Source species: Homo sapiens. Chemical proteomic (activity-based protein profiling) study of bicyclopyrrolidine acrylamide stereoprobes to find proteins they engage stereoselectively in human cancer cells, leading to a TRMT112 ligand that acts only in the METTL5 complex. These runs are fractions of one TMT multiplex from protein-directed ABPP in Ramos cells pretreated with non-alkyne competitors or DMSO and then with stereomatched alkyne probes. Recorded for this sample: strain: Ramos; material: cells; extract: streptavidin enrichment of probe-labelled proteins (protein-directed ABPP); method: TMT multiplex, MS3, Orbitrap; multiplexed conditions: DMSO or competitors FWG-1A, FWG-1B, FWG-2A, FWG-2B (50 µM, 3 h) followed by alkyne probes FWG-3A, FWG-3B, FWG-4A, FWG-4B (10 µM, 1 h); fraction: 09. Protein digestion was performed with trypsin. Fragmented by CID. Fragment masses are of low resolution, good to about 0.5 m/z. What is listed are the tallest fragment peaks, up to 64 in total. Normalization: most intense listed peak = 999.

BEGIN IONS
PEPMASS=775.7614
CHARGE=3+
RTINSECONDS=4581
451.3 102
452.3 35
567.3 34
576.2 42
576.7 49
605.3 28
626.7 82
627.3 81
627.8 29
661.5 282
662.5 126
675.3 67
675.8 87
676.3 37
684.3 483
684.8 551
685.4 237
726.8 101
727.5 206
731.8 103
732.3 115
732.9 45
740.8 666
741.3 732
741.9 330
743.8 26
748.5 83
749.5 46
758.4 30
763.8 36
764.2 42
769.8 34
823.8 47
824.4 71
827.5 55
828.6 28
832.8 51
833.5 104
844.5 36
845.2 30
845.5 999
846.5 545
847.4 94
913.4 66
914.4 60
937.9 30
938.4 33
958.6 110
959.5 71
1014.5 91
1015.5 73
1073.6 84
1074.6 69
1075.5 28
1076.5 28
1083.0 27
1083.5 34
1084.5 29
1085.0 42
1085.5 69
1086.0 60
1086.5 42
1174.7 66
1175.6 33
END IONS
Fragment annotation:
451.3: y1+
626.7: b8++
661.5: y3+
662.5: y3+ iso1
684.8: b9++
731.8: b10-H2O++
741.3: b10++
748.5: y4+
749.5: y4+ iso1
827.5: y5-H2O+
845.5: y5+
846.5: y5+ iso1
913.4: b5+
958.6: y6+
959.5: y6+ iso1
1014.5: b6+
1015.5: b6+ iso1
1073.6: y7+
1074.6: y7+ iso1
1174.7: y8+
1175.6: y8+ iso1
Top hit: (tmtpro)-FTC(cam)TVTHTDLPSPLK(tmtpro) (confidence 0.99)
Calculated monoisotopic mass: 2324.2695 Da | Matched intensity: 54% | Bonds covered: 9 of 14 | Neutral mass: 2324.262 Da